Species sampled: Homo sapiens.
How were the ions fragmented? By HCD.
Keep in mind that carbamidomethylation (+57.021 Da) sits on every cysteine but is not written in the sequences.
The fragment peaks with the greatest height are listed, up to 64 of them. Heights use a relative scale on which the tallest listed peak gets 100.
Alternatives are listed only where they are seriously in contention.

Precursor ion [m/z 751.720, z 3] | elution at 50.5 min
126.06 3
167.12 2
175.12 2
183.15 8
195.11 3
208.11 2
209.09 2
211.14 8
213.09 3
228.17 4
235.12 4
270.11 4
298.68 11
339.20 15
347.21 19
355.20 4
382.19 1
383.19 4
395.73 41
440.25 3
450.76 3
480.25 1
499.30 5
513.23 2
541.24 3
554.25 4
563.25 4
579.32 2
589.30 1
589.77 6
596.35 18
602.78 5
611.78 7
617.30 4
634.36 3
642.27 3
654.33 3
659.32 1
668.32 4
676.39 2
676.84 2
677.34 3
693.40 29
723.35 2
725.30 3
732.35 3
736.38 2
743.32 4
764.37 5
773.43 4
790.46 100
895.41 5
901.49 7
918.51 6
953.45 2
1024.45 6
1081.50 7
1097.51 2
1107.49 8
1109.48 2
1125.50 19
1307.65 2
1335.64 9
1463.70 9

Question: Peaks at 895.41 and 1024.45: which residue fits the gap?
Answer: The interval measures 129.04 and matches glutamate (E), residue mass 129.04.

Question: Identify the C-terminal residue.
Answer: R (arginine).

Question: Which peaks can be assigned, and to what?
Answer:
- y1, 175.12
- y4, 499.30
- y5, 596.35
- y5²⁺, 298.68
- y6, 693.40
- y6²⁺, 347.21
- y7, 790.46
- y7²⁺, 395.73
- y8, 918.51
- b2, 213.09
- b3, 270.11
- b4, 383.19
- b5, 480.25
- b6, 617.30
- b7, 764.37
- b8, 895.41
- b9, 1024.45
- b10, 1125.50
- b10²⁺, 563.25
- b11²⁺, 611.78
- b12, 1335.64
- b12²⁺, 668.32
- b13, 1463.70
- b13²⁺, 732.35
- y5-NH3, 579.32
- y7-NH3, 773.43
- y8-NH3, 901.49
- b10-H2O, 1107.49
- b10-H2O²⁺, 554.25
- b11-H2O²⁺, 602.78
- b12-H2O²⁺, 659.32
- b13-H2O²⁺, 723.35
- a4, 355.20
- a7, 736.38
- a10, 1097.51
- a12, 1307.65
- internal PP-CO, 167.12
- internal LP-CO, 183.15
- internal PP, 195.11
- internal LP, 211.14
- internal PH, 235.12
- internal PLQ, 339.20
- internal PHF, 382.19
- internal TPLQ, 440.25
- internal PHFM, 513.23
- internal PHFME, 642.27
- internal PHFMET, 743.32

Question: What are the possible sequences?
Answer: PDGLPHFMETPLQPPPPVQR
Confidence in the match: 0.99
Next best: nothing close

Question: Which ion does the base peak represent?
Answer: The peak at m/z 790.46 is the ion y7, which here means the last 7 residues (PPPPVQR), charge 1+.

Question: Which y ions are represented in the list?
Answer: y1, y4, y5, y6, y7 and y8.